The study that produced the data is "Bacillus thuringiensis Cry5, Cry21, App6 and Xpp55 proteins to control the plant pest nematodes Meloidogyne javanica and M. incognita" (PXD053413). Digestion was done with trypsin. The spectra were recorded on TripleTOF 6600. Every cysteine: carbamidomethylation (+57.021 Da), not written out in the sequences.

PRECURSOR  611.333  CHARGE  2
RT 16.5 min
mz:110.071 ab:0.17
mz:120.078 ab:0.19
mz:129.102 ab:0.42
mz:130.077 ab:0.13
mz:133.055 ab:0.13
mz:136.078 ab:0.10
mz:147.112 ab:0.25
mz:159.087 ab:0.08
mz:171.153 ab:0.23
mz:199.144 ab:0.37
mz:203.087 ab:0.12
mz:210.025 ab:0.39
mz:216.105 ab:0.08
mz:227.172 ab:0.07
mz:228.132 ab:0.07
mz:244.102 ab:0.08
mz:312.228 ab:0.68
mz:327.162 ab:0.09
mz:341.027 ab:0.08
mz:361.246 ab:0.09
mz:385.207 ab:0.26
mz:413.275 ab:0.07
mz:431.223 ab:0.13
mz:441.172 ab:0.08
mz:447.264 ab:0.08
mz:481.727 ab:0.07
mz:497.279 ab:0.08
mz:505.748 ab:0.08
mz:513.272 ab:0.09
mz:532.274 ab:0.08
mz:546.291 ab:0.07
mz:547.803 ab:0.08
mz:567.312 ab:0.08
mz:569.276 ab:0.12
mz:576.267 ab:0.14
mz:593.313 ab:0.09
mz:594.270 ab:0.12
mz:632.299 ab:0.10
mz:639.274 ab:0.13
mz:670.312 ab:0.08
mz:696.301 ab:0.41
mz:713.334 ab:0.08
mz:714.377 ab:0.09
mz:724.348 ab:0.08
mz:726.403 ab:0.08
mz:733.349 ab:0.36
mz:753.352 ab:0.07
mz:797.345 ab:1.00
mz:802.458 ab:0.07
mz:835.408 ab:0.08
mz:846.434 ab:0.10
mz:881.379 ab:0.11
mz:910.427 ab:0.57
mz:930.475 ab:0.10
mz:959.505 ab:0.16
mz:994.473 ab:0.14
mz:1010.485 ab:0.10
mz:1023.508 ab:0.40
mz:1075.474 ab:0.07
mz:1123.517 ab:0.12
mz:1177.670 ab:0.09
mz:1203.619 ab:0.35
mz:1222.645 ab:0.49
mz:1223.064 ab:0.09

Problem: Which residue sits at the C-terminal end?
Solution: K = lysine.

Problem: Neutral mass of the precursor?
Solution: 1220.651 Da, which is the difference m/z − 1.00728 multiplied by 2.

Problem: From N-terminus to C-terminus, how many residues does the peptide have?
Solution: 13 residues.

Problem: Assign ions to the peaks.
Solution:
- y9, 797.345
- b3, 312.228
- y10, 910.427
- y1-H2O, 129.102
- y8, 696.301
- y11, 1023.508
- b2, 199.144
- y9-CH4SO, 733.349
- y1, 147.112
- y7, 639.274
- y5-CH4SO, 431.223
- y8-CH4SO, 632.299
- y10-CH4SO, 846.434

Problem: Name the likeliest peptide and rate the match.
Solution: VVIITGGSSGM[Oxidation]GK
Reliability: 90%

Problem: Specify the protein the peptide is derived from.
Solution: 2,4-dienoyl-CoA reductase (BF38_5162, A0A0B5XDQ5), residues 5 to 17; number of other genes with the same peptide: 6.

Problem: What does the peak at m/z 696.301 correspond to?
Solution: m/z 696.301 corresponds to y8, i.e. the last 8 residues (GGSSGMGK), charge 1+.

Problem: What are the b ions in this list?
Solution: b2 and b3.